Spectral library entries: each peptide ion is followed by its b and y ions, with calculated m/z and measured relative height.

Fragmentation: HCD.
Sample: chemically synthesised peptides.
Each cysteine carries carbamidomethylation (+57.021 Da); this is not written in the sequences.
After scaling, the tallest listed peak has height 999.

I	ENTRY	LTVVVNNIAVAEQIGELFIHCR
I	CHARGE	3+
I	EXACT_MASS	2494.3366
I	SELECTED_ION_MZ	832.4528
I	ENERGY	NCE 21
|m/z|Intensity|annotation|
|---:|---:|---:|
|215.139|189|b2|
|314.207|137|b3|
|335.150|14|y2|
|413.276|335|b4|
|472.209|30|y3|
|512.344|145|b5|
|585.293|25|y4|
|626.387|26|b6|
|701.351|19|y11(2+)|
|732.361|18|y5|
|736.869|76|y12(2+)|
|740.430|26|b7|
|786.404|58|y13(2+)|
|821.922|370|y14(2+)|
|853.514|29|b8|
|878.464|101|y15(2+)|
|935.486|158|y16(2+)|
|992.507|714|y17(2+)|
|1031.509|44|y8|
|1042.041|999|y18(2+)|
|1091.576|615|y19(2+)|
|1141.110|320|y20(2+)|
|1191.634|23|y21(2+)|

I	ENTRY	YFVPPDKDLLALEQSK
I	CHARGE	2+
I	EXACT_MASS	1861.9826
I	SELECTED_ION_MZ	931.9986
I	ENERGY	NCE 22
|m/z|Intensity|annotation|
|---:|---:|---:|
|147.113|6|y1|
|234.145|26|y2|
|311.139|153|b2|
|362.203|37|y3|
|410.207|61|b3|
|491.246|33|y4|
|507.260|10|b4|
|604.330|18|y5|
|630.337|6|b11(2+)|
|630.346|6|y11(2+)|
|675.367|20|y6|
|678.872|11|y12(2+)|
|686.879|6|b12(2+)|
|727.398|999|y13(2+)|
|751.401|9|b13(2+)|
|776.933|119|y14(2+)|
|788.451|9|y7|
|847.435|5|b7|
|858.946|22|b15(2+)|
|901.535|21|y8|
|1016.562|10|y9|
|1144.657|15|y10|
|1188.630|13|b10|
|1259.667|9|b11|
|1259.684|9|y11|
|1356.737|24|y12|
|1372.751|14|b12|
|1453.790|112|y13|
|1501.794|15|b13|
|1629.852|15|b14|

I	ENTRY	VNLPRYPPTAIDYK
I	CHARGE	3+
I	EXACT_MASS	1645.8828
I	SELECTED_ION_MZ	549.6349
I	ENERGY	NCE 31
|m/z|Intensity|annotation|
|---:|---:|---:|
|147.113|239|y1|
|214.119|960|b2|
|310.176|881|y2|
|327.203|93|b3|
|372.214|61|b6(2+)|
|425.203|224|y3|
|452.742|110|y8(2+)|
|538.287|139|y4|
|580.357|102|b5|
|609.324|170|y5|
|660.851|999|y11(2+)|
|710.372|184|y6|
|717.393|643|y12(2+)|
|743.420|385|b6|
|774.414|642|y13(2+)|
|807.425|353|y7|
|904.477|84|y8|
|1067.541|30|y9|

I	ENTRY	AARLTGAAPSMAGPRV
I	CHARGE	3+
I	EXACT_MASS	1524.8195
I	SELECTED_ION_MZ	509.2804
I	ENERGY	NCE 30
|m/z|Intensity|annotation|
|---:|---:|---:|
|118.086|14|y1|
|143.081|9|b2|
|186.124|11|y3(2+)|
|214.634|3|y4(2+)|
|257.161|6|b5(2+)|
|274.187|4|y2|
|285.672|4|b6(2+)|
|299.183|17|b3|
|315.673|25|y6(2+)|
|321.190|65|b7(2+)|
|356.709|53|b8(2+)|
|371.240|86|y3|
|405.235|42|b9(2+)|
|407.716|687|y8(2+)|
|412.267|4|b4|
|428.262|443|y4|
|443.234|30|y9(2+)|
|448.751|45|b10(2+)|
|499.299|540|y5|
|513.314|17|b5|
|514.271|13|b11(2+)|
|549.790|5|b12(2+)|
|570.336|81|b6|
|630.339|302|y6|
|641.373|459|b7|
|712.410|999|b8|
|717.371|449|y7|
|727.898|11|y15(2+)|
|814.424|346|y8|
|885.461|9|y9|
|896.495|102|b10|
|1027.535|14|b11|

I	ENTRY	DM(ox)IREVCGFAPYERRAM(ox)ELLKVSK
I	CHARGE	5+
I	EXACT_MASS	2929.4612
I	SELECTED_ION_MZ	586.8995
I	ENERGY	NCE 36
|m/z|Intensity|annotation|
|---:|---:|---:|
|147.113|999|y1|
|231.158|25|y4(2+)|
|234.145|936|y2|
|263.070|498|b2|
|266.631|61|b4(2+)|
|331.152|240|b5(2+)|
|333.213|211|y3|
|376.154|29|b3|
|380.687|41|b6(2+)|
|449.603|75|y11(3+)|
|461.308|53|y4|
|482.281|28|y8(2+)|
|532.255|86|b4|
|579.322|193|y14(3+)|
|603.001|149|y15(3+)|
|652.024|74|y16(3+)|
|661.297|348|b5|
|671.031|627|y17(3+)|
|724.375|474|y18(3+)|
|760.366|227|b6|
|800.412|94|y20(3+)|

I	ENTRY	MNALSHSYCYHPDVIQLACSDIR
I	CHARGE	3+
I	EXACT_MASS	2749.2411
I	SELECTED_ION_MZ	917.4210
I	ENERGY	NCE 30
|m/z|Intensity|annotation|
|---:|---:|---:|
|175.119|149|y1|
|246.091|405|b2|
|288.203|999|y2|
|317.128|677|b3|
|430.212|45|b4|
|517.244|48|b5|
|650.293|57|y5|
|682.779|79|b11(2+)|
|721.330|324|y6|
|741.335|58|b7|
|788.819|174|b13(2+)|
|834.414|301|y7|
|894.895|57|b15(2+)|
|958.925|73|b16(2+)|
|962.472|338|y8|
|1005.464|61|y16(2+)|
|1075.556|262|y9|
|1117.510|82|y18(2+)|
|1161.026|159|y19(2+)|
|1174.625|161|y10|
|1227.492|134|b10|
|1289.652|78|y11|
|1364.551|80|b11|
|1386.705|658|y12|

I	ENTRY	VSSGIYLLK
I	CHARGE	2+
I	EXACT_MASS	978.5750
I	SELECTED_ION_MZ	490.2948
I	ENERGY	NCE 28
|m/z|Intensity|annotation|
|---:|---:|---:|
|147.113|122|y1|
|187.108|372|b2|
|260.197|106|y2|
|373.281|72|y3|
|397.245|35|y7(2+)|
|536.344|173|y4|
|649.428|43|y5|
|706.450|197|y6|
|793.482|899|y7|
|880.514|999|y8|

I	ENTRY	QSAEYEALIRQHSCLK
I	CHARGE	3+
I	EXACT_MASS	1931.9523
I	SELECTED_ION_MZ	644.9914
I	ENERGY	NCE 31
|m/z|Intensity|annotation|
|---:|---:|---:|
|147.113|317|y1|
|216.098|81|b2|
|260.197|155|y2|
|420.228|62|y3|
|507.260|130|y4|
|521.285|142|y8(2+)|
|577.827|173|y9(2+)|
|613.345|474|y10(2+)|
|677.867|561|y11(2+)|
|759.398|999|y12(2+)|
|823.920|485|y13(2+)|
|859.438|550|y14(2+)|
|902.954|282|y15(2+)|

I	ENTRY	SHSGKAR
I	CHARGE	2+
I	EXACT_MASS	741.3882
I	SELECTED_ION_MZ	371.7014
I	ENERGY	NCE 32
|m/z|Intensity|annotation|
|---:|---:|---:|
|175.119|351|y1|
|225.098|619|b2|
|246.156|34|y2|
|312.130|50|b3|
|328.185|198|y6(2+)|
|431.272|263|y4|
|518.305|999|y5|